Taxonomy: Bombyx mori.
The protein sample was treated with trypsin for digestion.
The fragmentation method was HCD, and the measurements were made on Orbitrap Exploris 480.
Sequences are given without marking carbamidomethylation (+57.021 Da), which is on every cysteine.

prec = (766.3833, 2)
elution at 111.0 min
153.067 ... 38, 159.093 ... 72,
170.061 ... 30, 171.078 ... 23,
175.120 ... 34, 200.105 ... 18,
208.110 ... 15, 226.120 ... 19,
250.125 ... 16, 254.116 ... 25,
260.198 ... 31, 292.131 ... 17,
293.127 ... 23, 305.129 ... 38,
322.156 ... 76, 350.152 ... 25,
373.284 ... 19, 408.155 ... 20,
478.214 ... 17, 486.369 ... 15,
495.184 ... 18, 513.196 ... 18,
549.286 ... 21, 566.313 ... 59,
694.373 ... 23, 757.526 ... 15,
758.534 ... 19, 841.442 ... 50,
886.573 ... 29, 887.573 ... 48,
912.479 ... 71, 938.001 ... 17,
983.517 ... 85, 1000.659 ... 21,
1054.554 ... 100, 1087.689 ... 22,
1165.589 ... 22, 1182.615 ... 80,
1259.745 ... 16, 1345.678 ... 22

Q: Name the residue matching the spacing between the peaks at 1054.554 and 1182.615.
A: It works out to 128.061, which fits glutamine (Q) (residue mass 128.059).

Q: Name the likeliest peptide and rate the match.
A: WYQAAAFQPFFR
How sure: firm

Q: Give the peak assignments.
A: y9 1054.554 | y8 983.517 | y10 1182.615 | a2 322.156 | immonium W 159.093 | y7 912.479 | y4 566.313 | y6 841.442 | y1 175.120 | b2 350.152 | y5 694.373 | y10-NH3 1165.589 | y11 1345.678 | y4-NH3 549.286 | internal QP 226.120 | internal QA 200.105 | internal YQ 292.131 | b3 478.214

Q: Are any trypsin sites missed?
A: It has none.

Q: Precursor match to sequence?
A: The calculated value is m/z 766.3777, and the resulting error is +7.3 ppm.

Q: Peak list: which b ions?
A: b2 and b3.